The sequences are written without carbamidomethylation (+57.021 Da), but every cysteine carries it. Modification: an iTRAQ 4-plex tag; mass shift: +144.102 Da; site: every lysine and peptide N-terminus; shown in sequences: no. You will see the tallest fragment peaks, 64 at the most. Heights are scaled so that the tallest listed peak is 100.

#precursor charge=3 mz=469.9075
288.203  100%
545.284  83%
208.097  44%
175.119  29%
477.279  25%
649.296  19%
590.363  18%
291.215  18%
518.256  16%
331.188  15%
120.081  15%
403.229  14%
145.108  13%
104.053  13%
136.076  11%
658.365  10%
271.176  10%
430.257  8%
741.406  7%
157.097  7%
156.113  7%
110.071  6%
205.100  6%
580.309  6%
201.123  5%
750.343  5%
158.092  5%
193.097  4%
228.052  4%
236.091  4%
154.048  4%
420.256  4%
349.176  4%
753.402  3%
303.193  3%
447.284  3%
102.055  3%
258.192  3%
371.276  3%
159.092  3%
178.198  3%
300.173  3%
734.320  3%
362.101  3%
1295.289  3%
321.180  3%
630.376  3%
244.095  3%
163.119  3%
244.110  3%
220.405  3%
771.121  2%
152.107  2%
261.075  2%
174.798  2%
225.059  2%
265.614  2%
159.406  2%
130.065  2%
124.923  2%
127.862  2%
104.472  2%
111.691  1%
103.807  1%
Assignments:
- 175.119: y1
- 288.203: y2
- 403.229: y3
- 518.256: y4
- 649.296: y5
- 750.343: y6
- 331.188: b1
- 430.257: b2
- 545.284: b3
- 658.365: b4
- 158.092: y1-NH3
- 271.176: y2-NH3
- 741.406: b5-H2O
- 303.193: a1
- 630.376: a4
- 362.101: int MDD
- 104.053: imm(M)
- 159.092: imm(W)
- 145.108: cleaved tag
Likeliest peptide: WVDLTMDDIR (almost certain)
Modifications: only the fixed ones | Intensity explained: 58% | Protein match: Phosphatidylinositol transfer protein alpha isoform (Pitpna, P53810) | Taxon: Mus musculus | Stretches of unproven order: none

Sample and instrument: Sample: Mus musculus. Sample conditions: material: sperm; itraq mix: Cmtm4 knockout and wild type. Peptides were produced with trypsin as the protease. The measurements were made on Q Exactive.